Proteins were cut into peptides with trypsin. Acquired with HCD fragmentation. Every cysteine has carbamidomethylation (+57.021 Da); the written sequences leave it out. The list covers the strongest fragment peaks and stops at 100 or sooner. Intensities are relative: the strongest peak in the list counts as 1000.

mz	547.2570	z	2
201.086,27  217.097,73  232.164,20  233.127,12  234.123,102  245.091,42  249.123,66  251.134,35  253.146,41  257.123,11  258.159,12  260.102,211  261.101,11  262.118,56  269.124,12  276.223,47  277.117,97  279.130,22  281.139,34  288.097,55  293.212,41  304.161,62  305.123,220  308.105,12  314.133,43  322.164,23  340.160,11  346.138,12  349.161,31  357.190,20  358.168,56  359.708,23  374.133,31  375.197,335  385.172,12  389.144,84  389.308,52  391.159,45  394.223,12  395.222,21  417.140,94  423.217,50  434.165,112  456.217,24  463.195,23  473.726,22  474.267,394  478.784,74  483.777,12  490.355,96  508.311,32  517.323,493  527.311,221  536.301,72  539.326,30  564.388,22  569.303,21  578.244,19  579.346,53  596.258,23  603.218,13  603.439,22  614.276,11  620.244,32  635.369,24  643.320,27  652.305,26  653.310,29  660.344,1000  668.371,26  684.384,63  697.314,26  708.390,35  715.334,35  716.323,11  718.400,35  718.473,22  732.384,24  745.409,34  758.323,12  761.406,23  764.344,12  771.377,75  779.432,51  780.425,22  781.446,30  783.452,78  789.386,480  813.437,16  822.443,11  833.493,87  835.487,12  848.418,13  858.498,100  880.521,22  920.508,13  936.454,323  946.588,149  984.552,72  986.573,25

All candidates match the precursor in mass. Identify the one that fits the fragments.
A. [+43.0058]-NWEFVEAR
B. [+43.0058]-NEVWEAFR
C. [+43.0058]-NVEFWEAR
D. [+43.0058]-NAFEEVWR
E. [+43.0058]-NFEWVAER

The answer is E. The number of matched b and y ions is 4 for A, 1 for B, 4 for C, 1 for D and 9 for E.

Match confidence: 0.99
Matched peaks: y2+ 304.161 | y3+ 375.197 | y4+ 474.267 | y5+ 660.344 | y6+ 789.386 | y7+ 936.454 | b2+ 305.123 | b3+ 434.165 | b4+ 620.244 | y3-H2O+ 357.190 | y3-NH3+ 358.168 | y5-NH3+ 643.320 | y5-NH3++ 322.164 | y6-H2O+ 771.377 | b2-NH3+ 288.097 | b3-NH3+ 417.140 | b4-NH3+ 603.218 | int AE 201.086 | int FE-CO 249.123 | int FE 277.117 | int FEW 463.195